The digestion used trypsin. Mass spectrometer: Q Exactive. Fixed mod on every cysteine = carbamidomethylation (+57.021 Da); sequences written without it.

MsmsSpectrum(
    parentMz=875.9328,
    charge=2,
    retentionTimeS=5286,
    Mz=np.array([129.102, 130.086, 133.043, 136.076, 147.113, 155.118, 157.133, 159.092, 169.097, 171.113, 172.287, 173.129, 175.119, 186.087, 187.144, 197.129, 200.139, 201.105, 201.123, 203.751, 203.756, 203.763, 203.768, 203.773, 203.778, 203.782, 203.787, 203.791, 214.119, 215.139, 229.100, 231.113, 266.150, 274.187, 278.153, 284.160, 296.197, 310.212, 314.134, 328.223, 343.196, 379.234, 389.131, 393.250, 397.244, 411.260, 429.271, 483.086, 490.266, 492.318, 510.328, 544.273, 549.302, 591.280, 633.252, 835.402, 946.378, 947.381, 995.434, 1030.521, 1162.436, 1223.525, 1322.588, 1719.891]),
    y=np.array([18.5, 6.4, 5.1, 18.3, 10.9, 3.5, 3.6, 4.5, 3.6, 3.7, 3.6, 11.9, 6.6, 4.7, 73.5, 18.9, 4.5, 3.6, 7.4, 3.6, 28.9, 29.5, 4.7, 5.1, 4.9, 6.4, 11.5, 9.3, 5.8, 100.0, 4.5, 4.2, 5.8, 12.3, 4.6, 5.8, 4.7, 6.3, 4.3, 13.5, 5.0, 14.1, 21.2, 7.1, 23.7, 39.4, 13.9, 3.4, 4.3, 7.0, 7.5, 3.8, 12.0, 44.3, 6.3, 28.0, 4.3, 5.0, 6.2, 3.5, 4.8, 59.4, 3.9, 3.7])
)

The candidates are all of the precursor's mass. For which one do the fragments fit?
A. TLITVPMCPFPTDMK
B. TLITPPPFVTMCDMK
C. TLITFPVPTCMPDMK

The peptide is TLITVPMCPFPTDMK (A).

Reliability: 99%
Marked peaks: 129.102 (y1-H2O+) | 130.086 (y1-NH3+) | 133.043 (imm. C(cam)) | 147.113 (y1+) | 173.129 (internal-TV-CO) | 187.144 (a2+) | 197.129 (b2-H2O+) | 201.105 (internal-PM-CO) | 201.123 (internal-TV) | 215.139 (b2+) | 229.100 (internal-PM) | 278.153 (y2+) | 310.212 (b3-H2O+) | 314.134 (internal-PTD) | 328.223 (b3+) | 389.131 (internal-PMC) | 411.260 (b4-H2O+) | 429.271 (b4+) | 510.328 (b5-H2O+) | 591.280 (y5+) | 633.252 (internal-PMCPF) | 835.402 (y7+) | 995.434 (y8+) | 1223.525 (y10+) | 1322.588 (y11+)